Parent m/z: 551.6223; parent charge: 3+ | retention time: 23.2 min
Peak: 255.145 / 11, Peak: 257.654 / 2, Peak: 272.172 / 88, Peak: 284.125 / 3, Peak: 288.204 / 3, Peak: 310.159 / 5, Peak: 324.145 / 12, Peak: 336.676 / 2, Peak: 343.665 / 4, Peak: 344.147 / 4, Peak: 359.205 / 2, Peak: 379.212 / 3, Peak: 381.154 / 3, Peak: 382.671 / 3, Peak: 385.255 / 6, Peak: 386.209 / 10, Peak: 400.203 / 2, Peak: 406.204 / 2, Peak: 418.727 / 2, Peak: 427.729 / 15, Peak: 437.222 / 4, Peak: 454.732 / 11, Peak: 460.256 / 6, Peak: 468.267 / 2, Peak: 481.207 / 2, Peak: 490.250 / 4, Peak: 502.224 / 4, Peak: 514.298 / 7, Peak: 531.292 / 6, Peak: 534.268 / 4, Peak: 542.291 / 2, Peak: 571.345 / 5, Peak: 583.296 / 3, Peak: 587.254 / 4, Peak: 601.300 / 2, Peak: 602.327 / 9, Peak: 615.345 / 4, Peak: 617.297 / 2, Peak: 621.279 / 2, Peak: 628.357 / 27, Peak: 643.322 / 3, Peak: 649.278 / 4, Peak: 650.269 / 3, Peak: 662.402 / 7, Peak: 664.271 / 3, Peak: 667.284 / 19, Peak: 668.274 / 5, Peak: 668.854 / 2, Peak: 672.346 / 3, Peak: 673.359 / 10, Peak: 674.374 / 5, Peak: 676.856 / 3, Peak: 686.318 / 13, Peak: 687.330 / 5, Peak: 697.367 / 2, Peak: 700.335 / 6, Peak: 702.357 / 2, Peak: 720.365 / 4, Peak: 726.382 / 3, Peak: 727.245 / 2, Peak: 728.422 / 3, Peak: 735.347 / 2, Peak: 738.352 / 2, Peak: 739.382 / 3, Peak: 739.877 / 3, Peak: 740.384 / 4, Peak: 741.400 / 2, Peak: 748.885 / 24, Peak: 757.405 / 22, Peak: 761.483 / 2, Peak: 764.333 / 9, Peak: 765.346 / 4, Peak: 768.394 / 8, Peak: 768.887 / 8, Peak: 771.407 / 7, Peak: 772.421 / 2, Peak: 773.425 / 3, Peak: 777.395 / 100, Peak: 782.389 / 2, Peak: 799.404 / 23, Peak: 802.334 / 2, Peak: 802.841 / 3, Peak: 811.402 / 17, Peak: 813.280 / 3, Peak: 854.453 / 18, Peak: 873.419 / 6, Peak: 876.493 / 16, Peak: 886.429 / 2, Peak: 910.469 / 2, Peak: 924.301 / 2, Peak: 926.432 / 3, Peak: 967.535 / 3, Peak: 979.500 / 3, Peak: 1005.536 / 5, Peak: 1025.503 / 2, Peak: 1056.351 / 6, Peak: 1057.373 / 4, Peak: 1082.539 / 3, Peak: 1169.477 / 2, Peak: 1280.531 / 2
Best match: VGGSNRDLPEGWIPR
Match confidence: 99%
Formula: C72H113N23O22
Theoretical neutral mass: 1651.8431 Da
Mass error: +1.2 ppm
Share of listed intensity explained: 55%
Bond coverage: 11 of 14
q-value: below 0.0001
From protein: NADH-quinone oxidoreductase subunit D (nuoD, Q1D8S7)
Residues: 181-195
Precursor neutral mass: 1651.845 Da
Residues the ladder does not order: N5-D7, G11-W12
Labelled peaks:
| m/z | ion |
|---|---|
| 255.145 | y2-17 |
| 272.172 | y2 |
| 284.125 | internal PEG |
| 343.665 | b7^2 |
| 385.255 | y3 |
| 400.203 | b8^2 |
| 418.727 | y7-18^2 |
| 427.729 | y7^2 |
| 628.357 | y5 |
| 676.856 | y11^2 |
| 686.318 | b7 |
| 720.365 | y12^2 |
| 739.382 | y6-18 |
| 739.877 | b14^2 |
| 740.384 | b14^2+i |
| 748.885 | y13^2 |
| 757.405 | y6 |
| 768.394 | y14-18^2 |
| 768.887 | y14-17^2 |
| 771.407 | a8 |
| 777.395 | y14^2 |
| 782.389 | b8-17 |
| 799.404 | b8 |
| 854.453 | y7 |
| 967.535 | y8 |
| 1025.503 | b10 |

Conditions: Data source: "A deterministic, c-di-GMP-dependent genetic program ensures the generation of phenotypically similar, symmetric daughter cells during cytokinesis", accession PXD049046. The material is from Myxococcus xanthus. Sample conditions: material: cells; treatment: biotin 100 µM and cephalexin 35 µg/ml; time: 4 h; medium: 1% CTT liquid medium; extract: streptavidin enrichment of biotinylated proteins, on-bead tryptic digest. The digestion used trypsin. Run on Orbitrap Exploris 480, fragmented with HCD.